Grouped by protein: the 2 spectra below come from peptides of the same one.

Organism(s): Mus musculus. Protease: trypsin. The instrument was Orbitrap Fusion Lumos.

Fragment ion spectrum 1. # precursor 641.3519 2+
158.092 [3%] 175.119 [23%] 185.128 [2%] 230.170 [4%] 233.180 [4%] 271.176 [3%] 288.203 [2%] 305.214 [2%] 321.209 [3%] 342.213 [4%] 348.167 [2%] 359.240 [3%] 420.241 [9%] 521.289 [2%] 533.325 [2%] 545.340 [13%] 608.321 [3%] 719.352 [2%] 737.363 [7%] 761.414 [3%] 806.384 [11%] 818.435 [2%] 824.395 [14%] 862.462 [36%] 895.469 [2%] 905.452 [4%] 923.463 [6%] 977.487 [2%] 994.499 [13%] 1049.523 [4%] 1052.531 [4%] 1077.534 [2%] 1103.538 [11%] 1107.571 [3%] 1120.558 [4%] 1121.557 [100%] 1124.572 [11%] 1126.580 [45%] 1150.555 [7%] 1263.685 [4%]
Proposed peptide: [TMTpro]-DTSESVALR (confidence 99%)
Interpreted peaks: 175.12: y1 +R; 288.20: y2 +L; 359.24: y3 +A; 545.34: y5 +SV; 761.41: y7 +SE; 862.46: y8 +T; 420.24: b1 +[TMTpro]-D; 521.29: b2 +T; 608.32: b3 +S; 737.36: b4 +E; 824.40: b5 +S; 923.46: b6 +V; 994.50: b7 +A; 158.09: y1-NH3; 271.18: y2-NH3; 342.21: y3-NH3; 719.35: b4-H2O; 806.38: b5-H2O; 905.45: b6-H2O; 895.47: a6; 185.13: int AL; 305.21: intact tag

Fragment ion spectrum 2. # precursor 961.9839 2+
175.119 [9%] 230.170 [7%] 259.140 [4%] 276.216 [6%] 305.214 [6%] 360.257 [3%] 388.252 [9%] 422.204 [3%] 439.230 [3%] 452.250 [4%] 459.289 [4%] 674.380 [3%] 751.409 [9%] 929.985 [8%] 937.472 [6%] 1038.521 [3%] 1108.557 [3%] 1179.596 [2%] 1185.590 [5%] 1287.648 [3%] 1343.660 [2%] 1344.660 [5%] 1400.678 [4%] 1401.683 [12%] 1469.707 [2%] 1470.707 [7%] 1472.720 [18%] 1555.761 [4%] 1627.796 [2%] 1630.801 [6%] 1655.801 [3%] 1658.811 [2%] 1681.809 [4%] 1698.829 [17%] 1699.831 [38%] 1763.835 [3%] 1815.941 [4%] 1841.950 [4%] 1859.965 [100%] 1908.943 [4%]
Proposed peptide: [TMTpro]-M[Oxidation]AGGTFTGEALQYTR (confidence 99%)
Interpreted peaks: 175.12: y1 +R; 439.23: y3 +YT; 751.41: y6 +ALQ; 937.47: y8 +GE; 1038.52: y9 +T; 1185.59: y10 +F; 1343.66: y12 +GT; 1400.68: y13 +G; 452.25: b1 +[TMTpro]-M[Oxidation]; 259.14: y2-NH3; 422.20: y3-NH3; 459.29: b2-CH4SO; 674.38: b5-CH4SO; 1108.56: b9-CH4SO; 1179.60: b10-CH4SO; 929.99: parent-CH4SO^2; 305.21: intact tag

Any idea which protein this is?
Collagen alpha-1(VI) chain (Col6a1, Q04857).

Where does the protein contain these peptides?
DTSESVALR (42-50), MAGGTFTGEALQYTR (696-710).

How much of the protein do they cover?
2%, that is 24 of 1025 residues.